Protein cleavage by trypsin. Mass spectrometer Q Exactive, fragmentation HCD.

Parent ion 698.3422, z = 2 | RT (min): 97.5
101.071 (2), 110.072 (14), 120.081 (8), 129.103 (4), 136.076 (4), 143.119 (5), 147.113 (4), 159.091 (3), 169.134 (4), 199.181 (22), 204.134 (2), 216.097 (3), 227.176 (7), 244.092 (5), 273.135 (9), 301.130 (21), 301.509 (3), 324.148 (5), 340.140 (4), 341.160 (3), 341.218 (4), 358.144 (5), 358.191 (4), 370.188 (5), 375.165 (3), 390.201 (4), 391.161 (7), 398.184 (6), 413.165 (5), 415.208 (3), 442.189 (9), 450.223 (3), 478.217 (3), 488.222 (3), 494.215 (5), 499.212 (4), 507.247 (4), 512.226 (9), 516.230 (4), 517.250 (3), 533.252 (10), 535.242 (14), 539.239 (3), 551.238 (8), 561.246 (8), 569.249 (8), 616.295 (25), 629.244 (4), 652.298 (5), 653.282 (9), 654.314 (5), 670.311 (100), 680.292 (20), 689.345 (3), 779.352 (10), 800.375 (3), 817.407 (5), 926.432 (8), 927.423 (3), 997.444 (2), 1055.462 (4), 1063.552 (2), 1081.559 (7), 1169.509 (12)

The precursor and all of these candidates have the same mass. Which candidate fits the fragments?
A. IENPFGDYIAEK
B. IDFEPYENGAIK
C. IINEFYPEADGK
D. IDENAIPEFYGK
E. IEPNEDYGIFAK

The answer is C. Matched b and y ion counts: 1 for A, 1 for B, 10 for C, 2 for D and 1 for E.

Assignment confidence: 0.99
Peak identities:
147.113,y1
204.134,y2
390.201,y4
616.295,y6
779.352,y7
926.432,y8
1055.462,y9
1169.509,y10
227.176,b2
341.218,b3
129.103,y1-H2O
199.181,a2
689.345,parent-H2O^2+
244.092,internal-ADG
391.161,internal-NEF
413.165,internal-PEAD
120.081,F immonium
136.076,Y immonium